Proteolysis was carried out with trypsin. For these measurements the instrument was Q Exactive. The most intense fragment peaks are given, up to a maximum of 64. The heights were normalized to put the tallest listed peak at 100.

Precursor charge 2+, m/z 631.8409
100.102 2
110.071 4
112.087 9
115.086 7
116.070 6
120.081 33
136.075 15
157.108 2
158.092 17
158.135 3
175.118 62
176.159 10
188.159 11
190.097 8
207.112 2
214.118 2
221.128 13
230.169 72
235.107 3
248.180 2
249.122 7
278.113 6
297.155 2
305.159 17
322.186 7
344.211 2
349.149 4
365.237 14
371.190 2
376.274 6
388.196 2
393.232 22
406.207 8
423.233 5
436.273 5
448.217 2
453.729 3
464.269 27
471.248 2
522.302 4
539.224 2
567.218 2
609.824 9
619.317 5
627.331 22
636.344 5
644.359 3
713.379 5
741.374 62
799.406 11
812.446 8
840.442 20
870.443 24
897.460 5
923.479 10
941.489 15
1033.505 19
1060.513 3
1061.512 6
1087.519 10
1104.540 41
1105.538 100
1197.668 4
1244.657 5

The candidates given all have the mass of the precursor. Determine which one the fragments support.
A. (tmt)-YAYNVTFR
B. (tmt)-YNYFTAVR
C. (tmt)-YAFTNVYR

A.

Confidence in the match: 0.99
What each peak is: y1 (175.118), y2 (322.186), y3 (423.233), y4 (522.302), y5 (636.344), y6 (799.406), y7 (870.443), b1 (393.232), b2 (464.269), b3 (627.331), b4 (741.374), b5 (840.442), b6 (941.489), y1-18 (157.108), y1-17 (158.092), y2-17 (305.159), y3-17 (406.207), y5-17 (619.317), b6-18 (923.479), a1 (365.237), a2 (436.273), a4 (713.379), a5 (812.446), internal AY-28 (207.112), internal NV (214.118), internal TF-28 (221.128), internal AY (235.107), internal TF (249.122), internal YN (278.113), internal AYN (349.149), internal AYNV (448.217), immonium R-17 (112.087), immonium F (120.081), immonium Y (136.075), tag ion (230.169)